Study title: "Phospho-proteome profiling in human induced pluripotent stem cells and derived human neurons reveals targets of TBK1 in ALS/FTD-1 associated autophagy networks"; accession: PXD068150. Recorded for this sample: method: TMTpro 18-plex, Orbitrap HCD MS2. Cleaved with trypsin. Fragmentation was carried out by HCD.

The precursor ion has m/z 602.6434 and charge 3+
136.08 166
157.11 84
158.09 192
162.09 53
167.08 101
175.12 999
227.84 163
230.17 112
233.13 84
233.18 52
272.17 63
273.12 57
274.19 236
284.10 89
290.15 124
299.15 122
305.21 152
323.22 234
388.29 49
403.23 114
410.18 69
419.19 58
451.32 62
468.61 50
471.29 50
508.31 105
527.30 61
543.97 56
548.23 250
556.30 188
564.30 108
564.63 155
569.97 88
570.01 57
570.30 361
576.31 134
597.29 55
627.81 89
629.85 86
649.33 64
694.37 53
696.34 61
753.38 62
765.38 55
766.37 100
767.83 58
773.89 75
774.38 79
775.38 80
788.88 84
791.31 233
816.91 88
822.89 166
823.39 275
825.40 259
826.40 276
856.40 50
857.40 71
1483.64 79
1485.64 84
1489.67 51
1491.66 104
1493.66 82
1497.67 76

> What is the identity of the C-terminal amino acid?
Arginine, R.

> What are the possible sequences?
[TMTpro]-YK[TMTpro]DQDEEDR, 99%

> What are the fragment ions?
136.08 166 Y immonium
157.11 84 y1-H2O
158.09 192 y1-NH3
162.09 53 ?
167.08 101 ?
175.12 999 y1
227.84 163 ?
230.17 112 ?
233.13 84 ?
233.18 52 ?
272.17 63 ?
273.12 57 y2-NH3
274.19 236 ?
284.10 89 ?
290.15 124 y2
299.15 122 ?
305.21 152 tag ion
323.22 234 ?
388.29 49 ?
403.23 114 ?
410.18 69 ?
419.19 58 y3
451.32 62 ?
468.61 50 ?
471.29 50 ?
508.31 105 b3++
527.30 61 ?
543.97 56 ?
548.23 250 y4
556.30 188 ?
564.30 108 ?
564.63 155 ?
569.97 88 ?
570.01 57 ?
570.30 361 ?
576.31 134 ?
597.29 55 ?
627.81 89 ?
629.85 86 b5++
649.33 64 ?
694.37 53 b6++
696.34 61 ?
753.38 62 ?
765.38 55 ?
766.37 100 ?
767.83 58 ?
773.89 75 ?
774.38 79 ?
775.38 80 ?
788.88 84 ?
791.31 233 y6
816.91 88 ?
822.89 166 ?
823.39 275 ?
825.40 259 ?
826.40 276 ?
856.40 50 ?
857.40 71 ?
1483.64 79 ?
1485.64 84 ?
1489.67 51 ?
1491.66 104 ?
1493.66 82 ?
1497.67 76 ?

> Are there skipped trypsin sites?
The count is 1, after K2.